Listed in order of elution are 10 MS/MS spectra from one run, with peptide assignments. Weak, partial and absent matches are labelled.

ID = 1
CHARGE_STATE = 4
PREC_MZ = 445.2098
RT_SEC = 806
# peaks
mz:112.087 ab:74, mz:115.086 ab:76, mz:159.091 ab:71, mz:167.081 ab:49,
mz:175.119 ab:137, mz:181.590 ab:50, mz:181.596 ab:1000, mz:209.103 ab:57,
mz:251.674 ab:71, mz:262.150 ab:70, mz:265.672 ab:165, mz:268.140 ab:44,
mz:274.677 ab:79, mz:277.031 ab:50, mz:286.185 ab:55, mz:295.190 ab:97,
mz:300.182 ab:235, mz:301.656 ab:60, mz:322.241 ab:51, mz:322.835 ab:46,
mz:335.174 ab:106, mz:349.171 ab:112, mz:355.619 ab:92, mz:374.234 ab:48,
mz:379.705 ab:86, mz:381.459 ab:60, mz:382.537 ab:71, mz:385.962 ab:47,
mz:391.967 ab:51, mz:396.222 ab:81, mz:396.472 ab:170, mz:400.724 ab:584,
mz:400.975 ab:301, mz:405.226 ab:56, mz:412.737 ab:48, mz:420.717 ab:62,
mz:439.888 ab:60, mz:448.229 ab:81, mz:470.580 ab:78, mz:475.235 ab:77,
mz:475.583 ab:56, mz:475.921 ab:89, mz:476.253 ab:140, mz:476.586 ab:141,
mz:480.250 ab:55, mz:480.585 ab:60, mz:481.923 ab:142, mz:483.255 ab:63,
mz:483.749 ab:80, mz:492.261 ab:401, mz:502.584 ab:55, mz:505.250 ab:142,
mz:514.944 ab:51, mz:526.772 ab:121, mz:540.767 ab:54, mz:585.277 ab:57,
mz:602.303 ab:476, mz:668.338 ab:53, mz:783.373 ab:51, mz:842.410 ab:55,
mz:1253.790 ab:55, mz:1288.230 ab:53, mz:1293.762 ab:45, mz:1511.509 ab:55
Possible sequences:
  (tmtpro)-S(ph)RS(ph)PQRPGWSR [almost certain]
Intensity explained: 31%; Cleavages seen: 7 of 10; Observed mass: 1776.810 Da
Peak assignments: 175.12 = y1; 262.15 = y2; 448.23 = y3; 505.25 = y4; 602.30 = y5; 301.66 = y5²⁺; 379.71 = y6²⁺; 492.26 = y8²⁺; 585.28 = y5-NH3; 483.26 = y8-H2O²⁺; 483.75 = y8-NH3²⁺; 526.77 = y9-H3PO4²⁺; 265.67 = b2-H3PO4²⁺; 349.17 = b3-H3PO4²⁺; 420.72 = precursor-H3PO4⁴⁺; 112.09 = immonium R-NH3; 159.09 = immonium W

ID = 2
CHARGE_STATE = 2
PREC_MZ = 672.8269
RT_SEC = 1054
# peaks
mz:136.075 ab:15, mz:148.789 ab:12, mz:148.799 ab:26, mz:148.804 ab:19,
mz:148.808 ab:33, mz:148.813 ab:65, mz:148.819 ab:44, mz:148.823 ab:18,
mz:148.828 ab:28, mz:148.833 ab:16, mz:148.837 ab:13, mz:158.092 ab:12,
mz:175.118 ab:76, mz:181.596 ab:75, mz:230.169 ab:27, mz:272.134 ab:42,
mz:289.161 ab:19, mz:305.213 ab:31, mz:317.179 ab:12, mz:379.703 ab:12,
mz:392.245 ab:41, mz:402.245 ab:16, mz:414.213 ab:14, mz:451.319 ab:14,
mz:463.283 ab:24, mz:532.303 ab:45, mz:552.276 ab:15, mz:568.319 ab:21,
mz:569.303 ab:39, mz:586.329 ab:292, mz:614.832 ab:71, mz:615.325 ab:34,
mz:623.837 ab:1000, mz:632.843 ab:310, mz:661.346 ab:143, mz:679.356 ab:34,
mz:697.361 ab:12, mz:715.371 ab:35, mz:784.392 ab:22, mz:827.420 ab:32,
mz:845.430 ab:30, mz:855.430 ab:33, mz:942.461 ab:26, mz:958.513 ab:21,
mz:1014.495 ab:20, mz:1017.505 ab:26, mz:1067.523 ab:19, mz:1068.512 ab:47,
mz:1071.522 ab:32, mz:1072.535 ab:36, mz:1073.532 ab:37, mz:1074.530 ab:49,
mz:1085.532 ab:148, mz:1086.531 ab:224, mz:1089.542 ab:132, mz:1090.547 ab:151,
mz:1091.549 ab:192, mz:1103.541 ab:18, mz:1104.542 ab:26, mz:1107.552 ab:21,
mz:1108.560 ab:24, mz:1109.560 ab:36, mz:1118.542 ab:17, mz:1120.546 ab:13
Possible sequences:
  (tmtpro)-SAS(ph)EPSLNR [almost certain]
Intensity explained: 47%; Cleavages seen: 7 of 8; Observed mass: 1343.639 Da
Peak assignments: 175.12 = y1; 289.16 = y2; 402.25 = y3; 586.33 = y5; 715.37 = y6; 392.25 = b1; 463.28 = b2; 158.09 = y1-NH3; 272.13 = y2-NH3; 568.32 = y5-H2O; 569.30 = y5-NH3; 697.36 = y6-H2O; 784.39 = y7-H3PO4; 855.43 = y8-H3PO4; 532.30 = b3-H3PO4; 661.35 = b4-H3PO4; 845.43 = b6-H3PO4; 958.51 = b7-H3PO4; 623.84 = precursor-H3PO4²⁺; 305.21 = tag ion

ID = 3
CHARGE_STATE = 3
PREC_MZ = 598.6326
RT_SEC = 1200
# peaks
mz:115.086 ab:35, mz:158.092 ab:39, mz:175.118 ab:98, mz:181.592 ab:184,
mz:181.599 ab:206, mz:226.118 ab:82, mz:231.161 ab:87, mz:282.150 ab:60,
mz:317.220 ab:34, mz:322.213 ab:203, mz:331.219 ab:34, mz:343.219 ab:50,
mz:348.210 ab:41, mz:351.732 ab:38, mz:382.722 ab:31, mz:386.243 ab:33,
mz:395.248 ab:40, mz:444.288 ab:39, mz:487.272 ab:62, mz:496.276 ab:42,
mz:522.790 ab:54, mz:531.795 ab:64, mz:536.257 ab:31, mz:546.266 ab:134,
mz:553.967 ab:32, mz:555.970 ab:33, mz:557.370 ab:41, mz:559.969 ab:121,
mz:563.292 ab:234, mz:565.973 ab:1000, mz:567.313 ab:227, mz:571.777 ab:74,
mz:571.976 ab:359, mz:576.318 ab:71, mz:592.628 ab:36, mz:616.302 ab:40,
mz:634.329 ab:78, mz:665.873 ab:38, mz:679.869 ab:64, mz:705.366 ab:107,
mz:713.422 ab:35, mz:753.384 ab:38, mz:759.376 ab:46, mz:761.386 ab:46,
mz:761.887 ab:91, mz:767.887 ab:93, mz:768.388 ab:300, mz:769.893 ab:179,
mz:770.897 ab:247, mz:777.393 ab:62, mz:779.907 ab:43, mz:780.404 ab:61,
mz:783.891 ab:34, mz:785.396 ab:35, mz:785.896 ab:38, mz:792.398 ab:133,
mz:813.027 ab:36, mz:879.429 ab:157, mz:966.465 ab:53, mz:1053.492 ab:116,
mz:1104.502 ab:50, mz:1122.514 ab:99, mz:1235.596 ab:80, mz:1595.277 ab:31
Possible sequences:
  (tmtpro)-RLS(ph)SSSSAAPQYR [highly likely]
Intensity explained: 53%; Cleavages seen: 9 of 12; Observed mass: 1792.876 Da
Peak assignments: 175.12 = y1; 563.29 = y4; 282.15 = y4²⁺; 634.33 = y5; 705.37 = y6; 792.40 = y7; 879.43 = y8; 966.47 = y9; 1053.49 = y10; 231.16 = b1²⁺; 616.30 = b9²⁺; 158.09 = y1-NH3; 546.27 = y4-NH3; 1122.51 = y11-H3PO4; 1235.60 = y12-H3PO4; 557.37 = b2-NH3; 322.21 = b3-H3PO4²⁺; 496.28 = b7-H3PO4²⁺; 536.26 = b7-H2O²⁺; 531.80 = b8-H3PO4²⁺; 571.78 = b8-H2O²⁺; 567.31 = b9-H3PO4²⁺; 679.87 = b11-H3PO4²⁺; 565.97 = precursor-H3PO4³⁺; 592.63 = precursor-H2O³⁺; 226.12 = internal-PQ

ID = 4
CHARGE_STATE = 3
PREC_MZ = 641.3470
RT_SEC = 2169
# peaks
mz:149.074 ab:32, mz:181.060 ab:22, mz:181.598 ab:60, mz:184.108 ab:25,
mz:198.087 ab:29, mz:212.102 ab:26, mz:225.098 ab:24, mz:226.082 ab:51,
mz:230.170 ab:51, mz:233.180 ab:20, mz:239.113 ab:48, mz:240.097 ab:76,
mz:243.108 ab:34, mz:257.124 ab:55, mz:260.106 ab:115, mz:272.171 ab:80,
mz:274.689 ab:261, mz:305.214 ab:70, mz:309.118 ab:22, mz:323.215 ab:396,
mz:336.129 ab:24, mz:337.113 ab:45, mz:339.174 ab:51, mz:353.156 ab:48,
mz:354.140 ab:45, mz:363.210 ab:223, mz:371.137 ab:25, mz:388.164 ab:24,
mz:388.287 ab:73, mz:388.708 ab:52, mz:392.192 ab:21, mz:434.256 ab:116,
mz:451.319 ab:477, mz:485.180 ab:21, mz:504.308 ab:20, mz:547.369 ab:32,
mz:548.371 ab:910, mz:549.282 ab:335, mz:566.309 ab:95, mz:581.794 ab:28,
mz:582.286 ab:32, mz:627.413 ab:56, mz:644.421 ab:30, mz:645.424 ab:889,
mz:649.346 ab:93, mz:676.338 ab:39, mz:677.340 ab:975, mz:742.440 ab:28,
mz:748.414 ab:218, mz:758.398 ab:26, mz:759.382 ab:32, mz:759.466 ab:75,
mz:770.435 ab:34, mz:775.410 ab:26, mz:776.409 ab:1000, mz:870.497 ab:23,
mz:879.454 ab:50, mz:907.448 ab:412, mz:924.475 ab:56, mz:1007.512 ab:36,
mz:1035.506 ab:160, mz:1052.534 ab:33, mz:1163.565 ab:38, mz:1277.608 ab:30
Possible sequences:
  (tmtpro)-EDQVMQQNPPK(tmtpro) [almost certain]
Intensity explained: 82%; Cleavages seen: 10 of 10; Observed mass: 1921.019 Da
Peak assignments: 451.32 = y1; 548.37 = y2; 274.69 = y2²⁺; 645.42 = y3; 323.22 = y3²⁺; 759.47 = y4; 434.26 = b1; 549.28 = b2; 677.34 = b3; 776.41 = b4; 907.45 = b5; 1035.51 = b6; 1163.57 = b7; 1277.61 = b8; 627.41 = y3-H2O; 742.44 = y4-NH3; 870.50 = y5-NH3; 758.40 = b4-H2O; 759.38 = b4-NH3; 649.35 = a3; 748.41 = a4; 879.45 = a5; 1007.51 = a6; 184.11 = internal-NP-CO; 212.10 = internal-NP; 243.11 = internal-QN; 257.12 = internal-QQ; 260.11 = internal-MQ; 388.16 = internal-MQQ; 305.21 = tag ion

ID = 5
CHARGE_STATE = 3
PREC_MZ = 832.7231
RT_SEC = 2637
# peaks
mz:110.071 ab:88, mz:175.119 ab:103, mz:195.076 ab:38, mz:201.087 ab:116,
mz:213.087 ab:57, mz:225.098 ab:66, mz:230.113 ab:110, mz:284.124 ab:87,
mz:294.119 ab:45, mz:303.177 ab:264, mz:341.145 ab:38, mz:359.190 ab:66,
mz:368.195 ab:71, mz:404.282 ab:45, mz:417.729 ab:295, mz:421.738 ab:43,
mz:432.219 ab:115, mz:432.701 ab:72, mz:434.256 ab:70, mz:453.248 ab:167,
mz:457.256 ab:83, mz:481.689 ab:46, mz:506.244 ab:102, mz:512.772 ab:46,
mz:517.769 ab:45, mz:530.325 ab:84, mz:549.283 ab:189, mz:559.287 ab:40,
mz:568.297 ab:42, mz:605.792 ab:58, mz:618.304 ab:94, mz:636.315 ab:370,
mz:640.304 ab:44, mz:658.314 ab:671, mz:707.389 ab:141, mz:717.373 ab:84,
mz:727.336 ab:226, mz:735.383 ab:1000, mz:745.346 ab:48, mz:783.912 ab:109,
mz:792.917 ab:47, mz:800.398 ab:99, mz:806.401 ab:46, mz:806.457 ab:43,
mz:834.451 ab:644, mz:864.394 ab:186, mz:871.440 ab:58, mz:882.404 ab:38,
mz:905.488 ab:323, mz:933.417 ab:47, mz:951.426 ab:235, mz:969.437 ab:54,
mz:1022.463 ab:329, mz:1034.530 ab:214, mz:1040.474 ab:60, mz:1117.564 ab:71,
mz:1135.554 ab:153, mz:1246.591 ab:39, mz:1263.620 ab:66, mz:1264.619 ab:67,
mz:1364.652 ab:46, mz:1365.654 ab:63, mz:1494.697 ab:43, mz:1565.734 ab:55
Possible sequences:
  (tmtpro)-EDSVVAETQLASHS(ph)PEEQR [almost certain]
Intensity explained: 73%; Cleavages seen: 12 of 18; Observed mass: 2495.147 Da
Peak assignments: 175.12 = y1; 303.18 = y2; 432.22 = y3; 658.31 = y5; 481.69 = y7²⁺; 434.26 = b1; 549.28 = b2; 636.32 = b3; 735.38 = b4; 834.45 = b5; 905.49 = b6; 1034.53 = b7; 640.30 = y5-H2O; 727.34 = y6-H3PO4; 864.39 = y7-H3PO4; 432.70 = y7-H3PO4²⁺; 951.43 = y8-H3PO4; 1022.46 = y9-H3PO4; 1135.55 = y10-H3PO4; 1364.65 = y12-H3PO4; 618.30 = b3-H2O; 717.37 = b4-H2O; 1117.56 = b8-H2O; 707.39 = a4; 806.46 = a5; 201.09 = internal-AE; 225.10 = internal-SH; 230.11 = internal-TQ; 110.07 = immonium H; 1365.65 = y12-H3PO4+i

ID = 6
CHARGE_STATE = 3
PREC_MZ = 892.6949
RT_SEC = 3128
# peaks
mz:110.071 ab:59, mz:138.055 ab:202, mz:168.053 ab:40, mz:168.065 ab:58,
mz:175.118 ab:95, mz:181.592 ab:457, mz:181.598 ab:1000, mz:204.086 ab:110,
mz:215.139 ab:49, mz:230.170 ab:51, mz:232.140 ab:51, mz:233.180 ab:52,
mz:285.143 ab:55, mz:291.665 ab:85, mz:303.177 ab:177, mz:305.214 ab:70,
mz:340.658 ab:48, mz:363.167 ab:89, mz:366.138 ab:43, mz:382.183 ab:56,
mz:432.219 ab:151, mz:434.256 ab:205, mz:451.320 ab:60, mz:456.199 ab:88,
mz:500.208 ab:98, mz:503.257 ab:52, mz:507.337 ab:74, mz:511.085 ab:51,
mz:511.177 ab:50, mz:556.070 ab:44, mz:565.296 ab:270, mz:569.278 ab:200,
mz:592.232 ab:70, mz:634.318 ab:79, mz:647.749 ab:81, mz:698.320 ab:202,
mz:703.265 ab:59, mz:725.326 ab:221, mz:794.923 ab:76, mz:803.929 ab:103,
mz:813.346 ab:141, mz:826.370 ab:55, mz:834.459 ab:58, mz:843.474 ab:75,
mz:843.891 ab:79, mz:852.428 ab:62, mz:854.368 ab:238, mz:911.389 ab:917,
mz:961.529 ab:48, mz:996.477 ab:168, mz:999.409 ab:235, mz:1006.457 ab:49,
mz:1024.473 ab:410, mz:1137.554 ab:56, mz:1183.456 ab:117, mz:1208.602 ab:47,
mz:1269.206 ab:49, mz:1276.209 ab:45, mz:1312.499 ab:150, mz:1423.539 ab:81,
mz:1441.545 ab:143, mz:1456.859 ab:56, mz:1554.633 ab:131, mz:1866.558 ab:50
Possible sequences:
  (tmtpro)-EMC(cam)EGLLEES(ph)DGEDEHEAGR [almost certain]
Intensity explained: 57%; Cleavages seen: 15 of 19; Observed mass: 2675.063 Da
Peak assignments: 175.12 = y1; 232.14 = y2; 303.18 = y3; 432.22 = y4; 569.28 = y5; 285.14 = y5²⁺; 698.32 = y6; 813.35 = y7; 999.41 = y9; 500.21 = y9²⁺; 434.26 = b1; 565.30 = b2; 725.33 = b3; 854.37 = b4; 911.39 = b5; 1024.47 = b6; 1137.55 = b7; 340.66 = y6-H2O²⁺; 1183.46 = y11-H3PO4; 592.23 = y11-H3PO4²⁺; 1312.50 = y12-H3PO4; 1441.55 = y13-H3PO4; 1554.63 = y14-H3PO4; 1006.46 = b6-H2O; 826.37 = a4; 996.48 = a6; 511.18 = internal-EDEH; 110.07 = immonium H; 305.21 = tag ion

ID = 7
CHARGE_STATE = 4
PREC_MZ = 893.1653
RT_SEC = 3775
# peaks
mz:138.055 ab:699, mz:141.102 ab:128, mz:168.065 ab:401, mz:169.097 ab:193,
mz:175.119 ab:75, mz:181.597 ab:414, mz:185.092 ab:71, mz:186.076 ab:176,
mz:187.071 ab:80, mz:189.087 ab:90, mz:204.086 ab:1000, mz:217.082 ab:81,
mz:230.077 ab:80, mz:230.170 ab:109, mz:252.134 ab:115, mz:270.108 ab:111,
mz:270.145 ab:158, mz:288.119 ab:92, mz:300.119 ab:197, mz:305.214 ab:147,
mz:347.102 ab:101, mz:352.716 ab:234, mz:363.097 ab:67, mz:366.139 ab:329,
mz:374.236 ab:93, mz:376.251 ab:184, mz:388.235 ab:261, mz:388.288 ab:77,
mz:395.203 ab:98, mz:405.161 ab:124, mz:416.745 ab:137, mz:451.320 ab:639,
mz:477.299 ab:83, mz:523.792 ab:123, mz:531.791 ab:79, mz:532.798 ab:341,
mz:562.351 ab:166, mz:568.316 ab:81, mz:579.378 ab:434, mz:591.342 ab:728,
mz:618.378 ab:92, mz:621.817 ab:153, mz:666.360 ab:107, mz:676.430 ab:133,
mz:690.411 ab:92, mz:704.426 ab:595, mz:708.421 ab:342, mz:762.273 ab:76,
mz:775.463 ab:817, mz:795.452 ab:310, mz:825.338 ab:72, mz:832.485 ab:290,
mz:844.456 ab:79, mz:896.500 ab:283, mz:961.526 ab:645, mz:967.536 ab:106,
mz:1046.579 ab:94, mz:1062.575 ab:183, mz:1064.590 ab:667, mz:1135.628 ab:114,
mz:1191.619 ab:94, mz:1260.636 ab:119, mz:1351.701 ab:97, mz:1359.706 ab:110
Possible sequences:
  (tmtpro)-ATNLAGETES(ph)VSDC(cam)ADNVSEAPATSEQK(tmtpro) [more likely than not]
  (tmtpro)-ATNLAGETESVS(ph)DC(cam)ADNVSEAPATSEQK(tmtpro) [less likely]
Too few site-determining ions to place the modification firmly.
Observed mass: 3568.632 Da
Peak assignments (best match): 451.32 = y1; 579.38 = y2; 708.42 = y3; 795.45 = y4; 896.50 = y5; 967.54 = y6; 1064.59 = y7; 532.80 = y7²⁺; 1135.63 = y8; 568.32 = y8²⁺; 1351.70 = y10; 376.25 = b1; 477.30 = b2; 591.34 = b3; 704.43 = b4; 775.46 = b5; 832.49 = b6; 961.53 = b7; 1062.58 = b8; 1191.62 = b9; 562.35 = y2-NH3; 690.41 = y3-H2O; 1046.58 = y7-H2O; 523.79 = y7-H2O²⁺; 1260.64 = b10-H3PO4; 1359.71 = b11-H3PO4; 676.43 = a4; 141.10 = internal-AP-CO; 169.10 = internal-AP; 187.07 = internal-GE; 189.09 = internal-TS; 217.08 = internal-SE; 230.08 = internal-DN; 252.13 = internal-PAT-H2O; 270.11 = internal-GET-H2O; 270.15 = internal-PAT; 288.12 = internal-GET; 347.10 = internal-DC(cam)A; 363.10 = internal-SDC(cam); 305.21 = tag ion

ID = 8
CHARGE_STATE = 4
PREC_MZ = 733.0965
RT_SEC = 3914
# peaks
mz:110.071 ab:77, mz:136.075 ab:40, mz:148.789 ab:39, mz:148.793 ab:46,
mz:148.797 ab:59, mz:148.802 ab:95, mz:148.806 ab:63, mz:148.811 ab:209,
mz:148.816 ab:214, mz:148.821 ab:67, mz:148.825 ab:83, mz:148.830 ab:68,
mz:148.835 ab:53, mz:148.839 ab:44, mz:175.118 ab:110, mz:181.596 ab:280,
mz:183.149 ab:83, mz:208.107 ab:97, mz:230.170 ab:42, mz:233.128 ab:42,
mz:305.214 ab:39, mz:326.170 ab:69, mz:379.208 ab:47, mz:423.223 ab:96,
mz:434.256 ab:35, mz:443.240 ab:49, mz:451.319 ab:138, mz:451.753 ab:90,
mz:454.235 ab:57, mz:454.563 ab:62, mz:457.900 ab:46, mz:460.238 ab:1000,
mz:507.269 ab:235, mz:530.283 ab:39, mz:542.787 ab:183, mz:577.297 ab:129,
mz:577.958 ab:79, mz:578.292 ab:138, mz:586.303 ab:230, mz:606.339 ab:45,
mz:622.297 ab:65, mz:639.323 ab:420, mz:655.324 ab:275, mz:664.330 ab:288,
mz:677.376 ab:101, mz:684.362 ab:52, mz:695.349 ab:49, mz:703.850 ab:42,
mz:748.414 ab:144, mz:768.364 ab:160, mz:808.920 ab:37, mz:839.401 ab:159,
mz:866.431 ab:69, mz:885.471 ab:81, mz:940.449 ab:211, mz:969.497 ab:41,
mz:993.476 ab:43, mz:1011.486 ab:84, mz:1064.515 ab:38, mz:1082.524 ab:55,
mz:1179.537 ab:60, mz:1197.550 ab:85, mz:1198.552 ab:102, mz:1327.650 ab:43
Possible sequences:
  (tmtpro)-ETAAAHQASSS(ph)PPIDAATAEPYGFR [more likely than not]
  (tmtpro)-ETAAAHQASS(ph)SPPIDAATAEPYGFR [less likely]
  (tmtpro)-ETAAAHQAS(ph)SSPPIDAATAEPYGFR [less likely]
Too few site-determining ions to place the modification firmly.
Observed mass: 2928.357 Da
Peak assignments (best match): 175.12 = y1; 379.21 = y3; 639.32 = y5; 768.36 = y6; 839.40 = y7; 940.45 = y8; 1011.49 = y9; 1082.52 = y10; 1197.55 = y11; 434.26 = b1; 606.34 = b3; 677.38 = b4; 748.41 = b5; 885.47 = b6; 443.24 = b6²⁺; 507.27 = b7²⁺; 542.79 = b8²⁺; 586.30 = b9²⁺; 181.60 = y3-NH3²⁺; 622.30 = y5-NH3; 993.48 = y9-H2O; 1064.52 = y10-H2O; 1179.54 = y11-H2O; 577.30 = b9-H2O²⁺; 1327.65 = b11-H3PO4; 664.33 = b11-H3PO4²⁺; 326.17 = internal-PID; 423.22 = internal-PPID; 110.07 = immonium H; 136.08 = immonium Y; 305.21 = tag ion; 1198.55 = y11+i

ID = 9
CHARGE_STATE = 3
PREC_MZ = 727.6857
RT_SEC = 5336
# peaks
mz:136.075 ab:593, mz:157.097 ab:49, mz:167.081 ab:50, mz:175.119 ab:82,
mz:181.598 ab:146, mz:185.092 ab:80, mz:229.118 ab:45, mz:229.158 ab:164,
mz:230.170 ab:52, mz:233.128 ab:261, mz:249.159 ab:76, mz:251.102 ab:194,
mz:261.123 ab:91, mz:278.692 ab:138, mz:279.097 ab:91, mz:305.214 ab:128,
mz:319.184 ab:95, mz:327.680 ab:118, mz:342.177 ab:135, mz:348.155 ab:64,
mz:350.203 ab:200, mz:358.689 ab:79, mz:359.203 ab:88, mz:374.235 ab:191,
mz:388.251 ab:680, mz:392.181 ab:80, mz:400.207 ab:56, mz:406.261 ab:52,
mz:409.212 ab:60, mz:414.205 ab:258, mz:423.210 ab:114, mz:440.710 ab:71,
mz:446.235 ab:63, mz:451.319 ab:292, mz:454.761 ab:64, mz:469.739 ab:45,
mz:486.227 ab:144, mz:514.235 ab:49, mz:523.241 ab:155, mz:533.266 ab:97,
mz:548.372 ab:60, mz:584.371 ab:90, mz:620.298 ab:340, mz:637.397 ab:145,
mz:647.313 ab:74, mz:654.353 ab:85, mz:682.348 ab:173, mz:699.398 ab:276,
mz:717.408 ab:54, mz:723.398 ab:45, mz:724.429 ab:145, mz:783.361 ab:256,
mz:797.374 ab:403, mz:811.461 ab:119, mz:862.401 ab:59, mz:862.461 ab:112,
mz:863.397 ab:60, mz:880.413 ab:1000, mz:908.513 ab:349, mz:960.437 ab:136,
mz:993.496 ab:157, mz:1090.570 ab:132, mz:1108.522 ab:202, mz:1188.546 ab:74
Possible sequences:
  (tmtpro)-T(ph)PVDYIDLPYSSSPSR [almost certain]
Intensity explained: 59%; Cleavages seen: 13 of 15; Observed mass: 2180.035 Da
Peak assignments: 175.12 = y1; 359.20 = y3; 446.24 = y4; 533.27 = y5; 620.30 = y6; 783.36 = y7; 392.18 = y7²⁺; 880.41 = y8; 440.71 = y8²⁺; 993.50 = y9; 1108.52 = y10; 486.23 = b1; 682.35 = b3; 797.37 = b4; 960.44 = b5; 1188.55 = b7; 342.18 = y3-NH3; 862.40 = y8-H2O; 584.37 = b3-H3PO4; 699.40 = b4-H3PO4; 862.46 = b5-H3PO4; 1090.57 = b7-H3PO4; 654.35 = a3; 157.10 = internal-SP-CO; 167.08 = internal-SP-H2O; 185.09 = internal-SP; 229.12 = internal-ID; 233.13 = internal-PY-CO; 251.10 = internal-YS; 261.12 = internal-PY; 279.10 = internal-DY; 348.16 = internal-PYS; 136.08 = immonium Y; 305.21 = tag ion; 863.40 = y8-H2O+i

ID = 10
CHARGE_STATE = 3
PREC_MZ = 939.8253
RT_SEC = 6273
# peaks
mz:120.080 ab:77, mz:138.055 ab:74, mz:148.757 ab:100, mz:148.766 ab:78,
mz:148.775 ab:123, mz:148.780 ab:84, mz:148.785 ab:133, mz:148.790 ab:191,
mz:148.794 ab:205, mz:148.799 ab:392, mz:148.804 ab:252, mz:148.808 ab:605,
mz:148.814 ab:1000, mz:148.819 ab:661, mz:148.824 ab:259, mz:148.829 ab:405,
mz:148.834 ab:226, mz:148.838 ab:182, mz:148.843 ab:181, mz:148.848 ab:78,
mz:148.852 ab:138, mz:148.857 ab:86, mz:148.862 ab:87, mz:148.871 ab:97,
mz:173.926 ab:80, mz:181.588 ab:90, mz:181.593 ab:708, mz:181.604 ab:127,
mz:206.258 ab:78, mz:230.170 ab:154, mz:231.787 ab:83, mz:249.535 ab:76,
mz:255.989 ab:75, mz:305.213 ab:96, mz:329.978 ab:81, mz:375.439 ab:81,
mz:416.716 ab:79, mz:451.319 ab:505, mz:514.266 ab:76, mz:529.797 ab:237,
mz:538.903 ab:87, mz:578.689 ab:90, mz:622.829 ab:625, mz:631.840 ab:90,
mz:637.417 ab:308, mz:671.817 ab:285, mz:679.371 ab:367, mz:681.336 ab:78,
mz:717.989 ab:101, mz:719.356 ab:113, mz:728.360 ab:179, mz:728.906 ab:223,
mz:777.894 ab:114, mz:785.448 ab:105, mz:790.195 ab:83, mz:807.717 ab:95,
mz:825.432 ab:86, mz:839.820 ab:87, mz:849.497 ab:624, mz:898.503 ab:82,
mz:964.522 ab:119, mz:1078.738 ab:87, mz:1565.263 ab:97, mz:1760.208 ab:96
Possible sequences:
  (tmtpro)-GRISVGS(ph)DADLVIWDPDSVK(tmtpro) [more likely than not]
  (tmtpro)-GRIS(ph)VGSDADLVIWDPDSVK(tmtpro) [less likely]
Too few site-determining ions to place the modification firmly.
Observed mass: 2816.454 Da
Peak assignments (best match): 451.32 = y1; 637.42 = y3; 849.50 = y5; 964.52 = y6; 671.82 = b10²⁺; 728.36 = b11²⁺; 777.89 = b12²⁺; 529.80 = b8-H3PO4²⁺; 622.83 = b10-H3PO4²⁺; 679.37 = b11-H3PO4²⁺; 719.36 = b11-H2O²⁺; 728.91 = b12-H3PO4²⁺; 785.45 = b13-H3PO4²⁺; 825.43 = b13-H2O²⁺; 514.27 = internal-VIWD; 305.21 = tag ion

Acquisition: The sample was taken from Mus musculus. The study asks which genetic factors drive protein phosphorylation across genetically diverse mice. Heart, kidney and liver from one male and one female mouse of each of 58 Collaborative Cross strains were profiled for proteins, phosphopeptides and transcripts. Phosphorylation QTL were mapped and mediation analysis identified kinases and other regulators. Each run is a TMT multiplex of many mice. Conditions of this sample: strain: Collaborative Cross strains (mixed in multiplex); material: heart; treatment: fasted 6 hours; extract: Fe-NTA phosphopeptide enrichment; multiplexed samples: male and female mice of 58 Collaborative Cross strains plus pooled reference. Digestion enzyme: trypsin. Fragmentation was done with HCD.